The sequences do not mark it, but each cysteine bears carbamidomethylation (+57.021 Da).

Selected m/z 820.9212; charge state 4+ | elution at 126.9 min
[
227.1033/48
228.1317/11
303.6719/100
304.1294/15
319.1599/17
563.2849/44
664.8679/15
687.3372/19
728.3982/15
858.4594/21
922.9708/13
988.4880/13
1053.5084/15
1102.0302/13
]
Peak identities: {"b3-H2O": 304.1294, "y3": 319.1599, "y5": 563.2849, "y12^2": 664.8679, "b9-H2O": 858.4594}
Rank 1: YSAILGSAIGFPEMEGLTDTRPLANLPFDGK (about even, 60%)
Neutral mass: 3279.656 Da

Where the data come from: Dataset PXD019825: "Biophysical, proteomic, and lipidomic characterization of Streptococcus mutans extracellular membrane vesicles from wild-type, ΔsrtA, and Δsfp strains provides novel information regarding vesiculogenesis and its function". Species: Streptococcus mutans serotype C. Conditions of this sample: material: cytoplasmic membrane; medium: Terleckyj defined medium; genotype: wild type. Digested with trypsin. Instrument | Q Exactive HF.